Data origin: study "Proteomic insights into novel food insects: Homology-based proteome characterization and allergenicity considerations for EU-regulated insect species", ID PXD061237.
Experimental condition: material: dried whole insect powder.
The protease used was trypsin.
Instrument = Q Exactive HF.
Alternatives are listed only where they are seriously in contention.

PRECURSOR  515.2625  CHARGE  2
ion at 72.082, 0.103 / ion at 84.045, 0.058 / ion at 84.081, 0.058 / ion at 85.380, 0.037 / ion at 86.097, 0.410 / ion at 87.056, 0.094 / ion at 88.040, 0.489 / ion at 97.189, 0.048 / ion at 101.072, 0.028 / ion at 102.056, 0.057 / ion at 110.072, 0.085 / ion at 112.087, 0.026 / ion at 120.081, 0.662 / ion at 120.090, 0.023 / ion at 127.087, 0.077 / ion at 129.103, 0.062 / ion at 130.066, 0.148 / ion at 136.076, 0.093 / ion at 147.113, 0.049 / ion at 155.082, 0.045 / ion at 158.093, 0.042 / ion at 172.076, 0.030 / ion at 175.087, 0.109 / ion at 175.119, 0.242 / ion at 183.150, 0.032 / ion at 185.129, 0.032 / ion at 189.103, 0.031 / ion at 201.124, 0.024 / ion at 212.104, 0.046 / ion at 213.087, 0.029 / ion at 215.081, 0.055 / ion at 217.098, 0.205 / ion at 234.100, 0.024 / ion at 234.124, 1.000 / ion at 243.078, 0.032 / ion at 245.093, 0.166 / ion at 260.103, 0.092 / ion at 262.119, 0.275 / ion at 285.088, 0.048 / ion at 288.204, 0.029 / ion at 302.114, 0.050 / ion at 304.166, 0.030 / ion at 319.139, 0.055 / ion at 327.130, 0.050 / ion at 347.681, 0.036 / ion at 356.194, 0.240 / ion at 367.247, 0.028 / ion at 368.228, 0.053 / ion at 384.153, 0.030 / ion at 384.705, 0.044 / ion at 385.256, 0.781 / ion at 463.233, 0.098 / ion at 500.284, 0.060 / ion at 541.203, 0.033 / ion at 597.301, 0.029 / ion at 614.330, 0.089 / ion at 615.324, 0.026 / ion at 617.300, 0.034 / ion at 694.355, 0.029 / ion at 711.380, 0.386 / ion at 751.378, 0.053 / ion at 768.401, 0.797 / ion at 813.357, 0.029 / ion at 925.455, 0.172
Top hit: NFGPNDPIR
How sure: secure, 99%
Lower-ranked matches: none found
Modifications: none | Precursor error: +6.3 ppm | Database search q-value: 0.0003 | Protein: Transferrin (Tsf, A0A2Z6FI57) | Observed mass: 1028.510 Da
Interpreted peaks: L/I immonium = 86.097, a1 = 87.056, D immonium = 88.040, R-NH3 immonium = 112.087, F immonium = 120.081, int. GP-CO = 127.087, int. GP = 155.082, y1-NH3 = 158.093, y1 = 175.119, int. PN = 212.104, int. DP = 213.087, a2 = 234.124, b2-NH3 = 245.093, b2 = 262.119, y2 = 288.204, b3-NH3 = 302.114, b3 = 319.139, int. PND = 327.130, y6-NH3²⁺ = 347.681, y6²⁺ = 356.194, y3-H2O = 367.247, y3-NH3 = 368.228, int. GPND = 384.153, y7²⁺ = 384.705, y3 = 385.256, y4 = 500.284, y5-NH3 = 597.301, y5 = 614.330, y6-NH3 = 694.355, y6 = 711.380, y7-NH3 = 751.378, y7 = 768.401